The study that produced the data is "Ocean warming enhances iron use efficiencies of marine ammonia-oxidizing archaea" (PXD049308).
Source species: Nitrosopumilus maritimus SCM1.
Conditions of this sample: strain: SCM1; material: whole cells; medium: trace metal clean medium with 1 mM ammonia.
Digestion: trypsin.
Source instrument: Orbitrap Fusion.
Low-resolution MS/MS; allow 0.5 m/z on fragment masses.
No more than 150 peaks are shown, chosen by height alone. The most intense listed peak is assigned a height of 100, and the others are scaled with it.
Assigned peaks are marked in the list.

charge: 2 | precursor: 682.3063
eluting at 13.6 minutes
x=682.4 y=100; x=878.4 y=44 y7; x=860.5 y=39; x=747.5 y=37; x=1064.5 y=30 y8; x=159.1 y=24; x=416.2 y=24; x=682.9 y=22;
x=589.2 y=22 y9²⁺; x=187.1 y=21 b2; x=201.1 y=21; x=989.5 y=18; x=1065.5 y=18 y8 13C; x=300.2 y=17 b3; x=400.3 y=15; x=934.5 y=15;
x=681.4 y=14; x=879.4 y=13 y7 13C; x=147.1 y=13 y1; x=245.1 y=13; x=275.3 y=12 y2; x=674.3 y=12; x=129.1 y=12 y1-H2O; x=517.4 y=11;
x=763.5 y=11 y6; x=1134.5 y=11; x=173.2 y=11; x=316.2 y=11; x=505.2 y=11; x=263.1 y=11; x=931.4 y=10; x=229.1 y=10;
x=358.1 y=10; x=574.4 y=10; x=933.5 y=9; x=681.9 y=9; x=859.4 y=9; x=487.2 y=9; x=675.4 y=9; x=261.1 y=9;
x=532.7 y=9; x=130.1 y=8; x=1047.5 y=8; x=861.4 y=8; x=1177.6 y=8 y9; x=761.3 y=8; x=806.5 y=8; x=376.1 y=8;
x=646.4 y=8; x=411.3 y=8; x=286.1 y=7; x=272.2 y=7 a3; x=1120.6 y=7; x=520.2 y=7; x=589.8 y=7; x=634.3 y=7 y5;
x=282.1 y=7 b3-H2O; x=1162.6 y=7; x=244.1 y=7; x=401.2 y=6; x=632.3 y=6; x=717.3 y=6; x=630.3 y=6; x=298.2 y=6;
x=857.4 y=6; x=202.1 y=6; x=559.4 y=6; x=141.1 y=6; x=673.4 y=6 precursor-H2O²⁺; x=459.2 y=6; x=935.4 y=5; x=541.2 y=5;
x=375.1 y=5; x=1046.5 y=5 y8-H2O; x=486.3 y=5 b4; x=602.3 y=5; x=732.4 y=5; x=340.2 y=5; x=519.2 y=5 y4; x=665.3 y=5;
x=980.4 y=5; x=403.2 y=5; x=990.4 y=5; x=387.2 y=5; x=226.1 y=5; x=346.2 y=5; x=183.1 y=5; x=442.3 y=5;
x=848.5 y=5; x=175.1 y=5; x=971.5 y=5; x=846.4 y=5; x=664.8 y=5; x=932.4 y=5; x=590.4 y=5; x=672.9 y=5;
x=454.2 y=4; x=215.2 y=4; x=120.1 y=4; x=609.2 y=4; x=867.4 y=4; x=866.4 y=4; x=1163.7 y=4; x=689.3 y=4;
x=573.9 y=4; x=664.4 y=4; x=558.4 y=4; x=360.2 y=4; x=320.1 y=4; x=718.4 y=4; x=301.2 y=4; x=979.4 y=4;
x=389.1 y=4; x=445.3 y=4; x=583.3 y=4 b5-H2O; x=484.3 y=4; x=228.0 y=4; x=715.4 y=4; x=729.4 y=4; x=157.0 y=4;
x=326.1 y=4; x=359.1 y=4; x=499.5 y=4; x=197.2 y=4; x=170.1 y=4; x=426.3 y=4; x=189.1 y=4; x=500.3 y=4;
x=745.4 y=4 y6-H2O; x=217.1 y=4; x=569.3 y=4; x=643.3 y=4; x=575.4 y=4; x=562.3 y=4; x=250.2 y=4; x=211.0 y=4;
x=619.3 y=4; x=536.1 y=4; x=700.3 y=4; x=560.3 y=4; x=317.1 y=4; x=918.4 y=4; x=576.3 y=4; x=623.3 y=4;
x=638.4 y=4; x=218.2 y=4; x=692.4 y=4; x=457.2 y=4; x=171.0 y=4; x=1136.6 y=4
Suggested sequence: GELWDEDEDKK (confidence 0.99)
Chemical formula: C58H86N14O24; Calculated mass: 1362.5939 Da; Mass error: +3.0 ppm; Explained intensity: 21%; Bonds covered: 8 of 10; Protein: Isoleucine--tRNA ligase (Nmar_1120, A9A4N8); Precursor neutral mass: 1362.598 Da; Stretches of unproven order: G1-E2, E8-D9